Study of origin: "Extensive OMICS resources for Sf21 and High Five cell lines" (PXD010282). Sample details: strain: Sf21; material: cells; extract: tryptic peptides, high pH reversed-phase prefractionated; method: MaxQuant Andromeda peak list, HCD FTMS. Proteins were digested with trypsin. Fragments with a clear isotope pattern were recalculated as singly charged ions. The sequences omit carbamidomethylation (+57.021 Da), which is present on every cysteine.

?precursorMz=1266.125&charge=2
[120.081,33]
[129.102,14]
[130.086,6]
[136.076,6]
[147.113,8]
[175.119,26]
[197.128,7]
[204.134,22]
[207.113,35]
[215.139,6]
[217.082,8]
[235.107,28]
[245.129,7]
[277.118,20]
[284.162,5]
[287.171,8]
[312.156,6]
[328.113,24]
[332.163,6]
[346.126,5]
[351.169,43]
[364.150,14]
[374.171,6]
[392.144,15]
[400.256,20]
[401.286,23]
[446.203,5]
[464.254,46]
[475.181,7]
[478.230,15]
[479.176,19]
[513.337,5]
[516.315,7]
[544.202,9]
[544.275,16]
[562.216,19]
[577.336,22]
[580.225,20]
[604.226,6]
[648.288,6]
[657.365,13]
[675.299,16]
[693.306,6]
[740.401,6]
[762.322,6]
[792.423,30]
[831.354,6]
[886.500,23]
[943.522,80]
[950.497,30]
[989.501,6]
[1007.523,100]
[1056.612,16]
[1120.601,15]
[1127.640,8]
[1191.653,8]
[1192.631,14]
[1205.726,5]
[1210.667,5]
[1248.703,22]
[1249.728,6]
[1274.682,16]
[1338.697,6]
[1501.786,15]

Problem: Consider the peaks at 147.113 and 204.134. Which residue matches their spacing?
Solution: Spacing 57.021 -> glycine (G), residue mass 57.021.

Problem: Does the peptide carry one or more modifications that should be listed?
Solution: Yes, namely oxidation on M12 and oxidation on M21.

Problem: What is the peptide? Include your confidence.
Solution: SFEDTLSSVNLM[+15.9949]AIGPFELLM[+15.9949]GK (confidence 99%)

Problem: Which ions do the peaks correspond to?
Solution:
120.081	Imm-F
129.102	y1-H2O
130.086	y1-NH3
147.113	y1
197.128	internal TL-H2O
204.134	y2
207.113	a2
215.139	internal TL
217.082	internal DT
235.107	b2
245.129	internal PF
277.118	internal FE
287.171	y3-CH4SO
328.113	internal EDT-H2O
332.163	internal LM[+15.9949]A
346.126	internal EDT
351.169	y3
364.150	b3
374.171	internal PFE
392.144	internal FED
400.256	y4-CH4SO
446.203	internal NLM[+15.9949]A
464.254	y4
479.176	b4
513.337	y5-CH4SO
562.216	b5-H2O
577.336	y5
580.225	b5
675.299	b6-H2O
693.306	b6
762.322	b7-H2O
886.500	y8-CH4SO
943.522	y9-CH4SO
950.497	y8
989.501	y9-H2O
1007.523	y9
1056.612	y10-CH4SO
1120.601	y10
1127.640	y11-CH4SO
1191.653	y11
1274.682	y12-CH4SO

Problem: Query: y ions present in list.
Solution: y1, y2, y3, y4, y5, y8, y9, y10 and y11.

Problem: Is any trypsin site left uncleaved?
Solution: None were missed.

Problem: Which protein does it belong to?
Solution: Histone PARylation factor 1 (LOC118263445, A0A9R0CW97, Spodoptera frugiperda), residues 151 to 173.